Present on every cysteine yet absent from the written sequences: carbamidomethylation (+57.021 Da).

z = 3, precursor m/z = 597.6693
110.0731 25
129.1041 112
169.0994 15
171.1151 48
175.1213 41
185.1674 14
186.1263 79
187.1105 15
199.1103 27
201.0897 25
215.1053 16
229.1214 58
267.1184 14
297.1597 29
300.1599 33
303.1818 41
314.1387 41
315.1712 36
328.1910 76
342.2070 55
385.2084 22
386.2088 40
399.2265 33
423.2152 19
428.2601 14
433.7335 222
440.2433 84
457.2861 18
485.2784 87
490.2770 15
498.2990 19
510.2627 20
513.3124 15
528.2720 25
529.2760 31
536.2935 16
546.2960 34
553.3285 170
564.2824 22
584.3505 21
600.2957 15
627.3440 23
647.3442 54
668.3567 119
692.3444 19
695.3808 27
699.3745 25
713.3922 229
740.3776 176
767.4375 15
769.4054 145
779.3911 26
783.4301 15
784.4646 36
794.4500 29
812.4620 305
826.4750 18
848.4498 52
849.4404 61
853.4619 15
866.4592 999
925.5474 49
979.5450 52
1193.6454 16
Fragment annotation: 866.4592 is y7; 812.4620 is b8; 713.3922 is b7; 433.7335 is y7(2+); 553.3285 is y4; 769.4054 is y6; 668.3567 is y5; 485.2784 is b5; 440.2433 is y3; 186.1263 is b2; 328.1910 is int(VLD); 849.4404 is y7-NH3; 229.1214 is int(LD); 848.4498 is y7-H2O; 979.5450 is y8; 925.5474 is b9; 171.1151 is int(AV); 303.1818 is y2; 175.1213 is y1; 314.1387 is int(PTD); 386.2088 is b4; 784.4646 is a8; 315.1712 is b3; 399.2265 is int(AVLD); 300.1599 is int(EAV); 297.1597 is b3-H2O; 794.4500 is b8-H2O; 695.3808 is b7-H2O; 199.1103 is int(PT); 201.0897 is int(EA); 110.0731 is imm H; 564.2824 is int(PTDIH); 385.2084 is y6(2+); 423.2152 is y3-NH3; 692.3444 is int(PTDIHQ); 457.2861 is a5; 215.1053 is int(DV); 1193.6454 is y10; 187.1105 is int(DV-CO); 490.2770 is y8(2+); 169.0994 is b2-NH3
Call: GKEAVLDVIPTDIHQR (confidence 0.99)
Chemical formula: C78H131N23O25 | Mass error: +9.7 ppm | Share of listed intensity explained: 82% | Bonds covered: 14 of 15 | Protein's organism: Homo sapiens | Observed mass: 1789.986 Da | Stretches of unproven order: G1-K2

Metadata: Sample source (organism): Homo sapiens. Fragmentation by HCD.